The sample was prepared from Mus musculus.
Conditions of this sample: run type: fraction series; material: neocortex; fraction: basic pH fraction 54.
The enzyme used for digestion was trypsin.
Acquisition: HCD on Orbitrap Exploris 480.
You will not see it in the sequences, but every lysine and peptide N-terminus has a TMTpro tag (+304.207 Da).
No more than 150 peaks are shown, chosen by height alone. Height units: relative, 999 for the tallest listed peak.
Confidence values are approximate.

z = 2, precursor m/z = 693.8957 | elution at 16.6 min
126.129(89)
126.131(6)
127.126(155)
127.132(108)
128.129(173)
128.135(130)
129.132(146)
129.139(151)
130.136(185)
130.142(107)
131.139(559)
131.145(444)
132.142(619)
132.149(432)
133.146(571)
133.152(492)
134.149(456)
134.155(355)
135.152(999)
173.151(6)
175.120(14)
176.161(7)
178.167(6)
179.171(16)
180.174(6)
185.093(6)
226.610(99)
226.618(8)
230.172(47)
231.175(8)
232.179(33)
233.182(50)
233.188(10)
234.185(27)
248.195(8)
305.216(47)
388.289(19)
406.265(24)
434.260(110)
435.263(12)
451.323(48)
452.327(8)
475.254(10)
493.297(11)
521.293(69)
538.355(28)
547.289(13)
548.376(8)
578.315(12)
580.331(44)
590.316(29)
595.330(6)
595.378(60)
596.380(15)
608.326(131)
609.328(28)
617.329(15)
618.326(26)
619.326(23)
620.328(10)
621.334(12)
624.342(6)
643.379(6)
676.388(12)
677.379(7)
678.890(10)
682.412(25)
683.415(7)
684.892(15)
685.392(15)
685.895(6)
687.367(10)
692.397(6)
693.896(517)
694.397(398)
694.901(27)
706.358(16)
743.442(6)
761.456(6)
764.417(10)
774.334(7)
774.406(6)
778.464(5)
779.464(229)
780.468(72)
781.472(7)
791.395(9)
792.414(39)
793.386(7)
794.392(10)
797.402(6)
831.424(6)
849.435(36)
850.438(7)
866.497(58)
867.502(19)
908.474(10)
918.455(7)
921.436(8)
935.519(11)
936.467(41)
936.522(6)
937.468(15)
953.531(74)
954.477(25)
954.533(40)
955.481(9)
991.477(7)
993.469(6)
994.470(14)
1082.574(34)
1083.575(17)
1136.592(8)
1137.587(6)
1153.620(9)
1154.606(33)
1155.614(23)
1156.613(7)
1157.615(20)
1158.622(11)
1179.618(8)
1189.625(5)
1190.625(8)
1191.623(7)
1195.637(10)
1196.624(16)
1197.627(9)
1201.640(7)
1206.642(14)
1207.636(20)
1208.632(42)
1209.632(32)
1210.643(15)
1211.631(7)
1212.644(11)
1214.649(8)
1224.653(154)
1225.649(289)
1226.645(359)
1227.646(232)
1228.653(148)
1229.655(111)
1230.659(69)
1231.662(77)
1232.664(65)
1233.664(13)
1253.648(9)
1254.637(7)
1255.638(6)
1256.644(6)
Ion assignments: 451.323 = y1+ +K, 538.355 = y2+ +S, 595.378 = y3+ +G, 682.412 = y4+ +S, 779.464 = y5+ +P, 866.497 = y6+ +S, 953.531 = y7+ +S, 434.260 = b1+ +E, 521.293 = b2+ +S, 608.326 = b3+ +S, 792.414 = b5+ +PS, 849.435 = b6+ +G, 936.467 = b7+ +S, 761.456 = y5-H2O+, 935.519 = y7-H2O+, 590.316 = b3-H2O+, 687.367 = b4-H2O+, 774.406 = b5-H2O+, 831.424 = b6-H2O+, 918.455 = b7-H2O+, 406.265 = a1+, 493.297 = a2+, 580.331 = a3+, 764.417 = a5+, 908.474 = a7+, 684.892 = prec-H2O++, 693.896 = prec++, 305.216 = intact tag, 126.129 = reporter ion, 126.131 = reporter ion, 127.126 = reporter ion, 127.132 = reporter ion, 128.129 = reporter ion, 128.135 = reporter ion, 129.132 = reporter ion, 129.139 = reporter ion, 130.136 = reporter ion, 130.142 = reporter ion, 131.139 = reporter ion, 131.145 = reporter ion, 132.142 = reporter ion, 132.149 = reporter ion, 133.146 = reporter ion, 133.152 = reporter ion, 134.149 = reporter ion, 134.155 = reporter ion, 135.152 = reporter ion, 435.263 = b1+ M+1, 452.327 = y1+ M+1, 596.380 = y3+ M+1, 609.328 = b3+ M+1, 683.415 = y4+ M+1, 685.392 = prec-H2O++ M+1, 685.895 = prec-H2O++ M+2, 694.397 = prec++ M+1, 694.901 = prec++ M+2, 780.468 = y5+ M+1, 781.472 = y5+ M+2, 850.438 = b6+ M+1, 867.502 = y6+ M+1, 936.522 = y7-H2O+ M+1, 937.468 = b7+ M+1, 954.533 = y7+ M+1
Proposed peptides: {"ESSPSGSK": 0.99}
Formula: C46[13C]14H101N11[15N]4O21
Calculated mass: 1385.7648 Da
Precursor mass error: +8.7 ppm
Explained intensity: 77%
Bond coverage: 7 of 7
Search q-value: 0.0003
Protein match: MICOS complex subunit Mic19 (Chchd3, Q9CRB9)
Precursor neutral mass: 1385.777 Da